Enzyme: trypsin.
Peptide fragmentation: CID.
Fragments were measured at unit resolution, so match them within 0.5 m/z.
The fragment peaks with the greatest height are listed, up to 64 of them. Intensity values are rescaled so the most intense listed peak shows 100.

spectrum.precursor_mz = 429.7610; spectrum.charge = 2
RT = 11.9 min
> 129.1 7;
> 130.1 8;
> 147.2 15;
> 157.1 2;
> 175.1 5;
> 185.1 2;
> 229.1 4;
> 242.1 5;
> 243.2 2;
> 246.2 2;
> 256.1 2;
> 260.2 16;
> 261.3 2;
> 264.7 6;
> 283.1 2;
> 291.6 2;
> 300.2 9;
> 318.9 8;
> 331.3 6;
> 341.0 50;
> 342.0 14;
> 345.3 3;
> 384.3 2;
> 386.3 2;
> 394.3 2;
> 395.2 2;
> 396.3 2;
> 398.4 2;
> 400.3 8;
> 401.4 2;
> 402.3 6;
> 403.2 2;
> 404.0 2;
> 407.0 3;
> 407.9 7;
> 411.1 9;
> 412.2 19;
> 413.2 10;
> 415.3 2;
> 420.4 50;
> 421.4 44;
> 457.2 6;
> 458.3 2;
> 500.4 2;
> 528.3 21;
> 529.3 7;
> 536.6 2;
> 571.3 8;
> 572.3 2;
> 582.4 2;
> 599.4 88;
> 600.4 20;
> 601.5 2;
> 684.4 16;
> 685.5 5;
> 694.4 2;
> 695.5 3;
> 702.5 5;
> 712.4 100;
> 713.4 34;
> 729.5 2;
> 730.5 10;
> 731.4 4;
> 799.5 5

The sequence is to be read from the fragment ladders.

The precursor at m/z 429.7610, charge 2+, has a neutral mass of 857.507 Da.

The y ions, taken from the C-terminus, build up from water plus a proton (19.018):
y1 147.2: +128.2 = K/Q
y2 260.2: +113.0 = L/I
y3 331.3: +71.1 = A
y4 402.3: +71.0 = A
y ion 702.5: +300.2 = a gap, perhaps H + Y, or N + W
Beyond the last y ion, up to the whole peptide (MH+): 156.0 = R

b-ion ladder, read starting at the N-terminus, from a single proton (1.007):
b ion 457.2: +456.2 = a stretch of undetermined residues
b ion 528.3: +71.1 = A
b ion 599.4: +71.1 = A
b ion 712.4: +113.0 = L/I
(MH+ - H2O) less the final b ion: 128.1 = K/Q

Combined: R[300.2 Da]AAL(K/Q). These steps give only the mass of each gap. L is written for L/I.

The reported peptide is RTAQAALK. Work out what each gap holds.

- TAQ: calculated 300.143, observed 300.2
Total: 857.508 Da calculated, 857.507 Da from the precursor.

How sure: firm, 99%
What each peak is: 130.1 -> y1-NH3 | 147.2 -> y1 | 242.1 -> y2-H2O | 260.2 -> y2 | 300.2 -> b6++ | 331.3 -> y3 | 402.3 -> y4 | 403.2 -> y4 isotope | 420.4 -> precursor-H2O++ | 457.2 -> b4 | 458.3 -> b4 isotope | 528.3 -> b5 | 529.3 -> b5 isotope | 571.3 -> a6 | 599.4 -> b6 | 600.4 -> b6 isotope | 684.4 -> y7-H2O or a7 | 695.5 -> b7-NH3 | 702.5 -> y7 | 712.4 -> b7 | 713.4 -> b7 isotope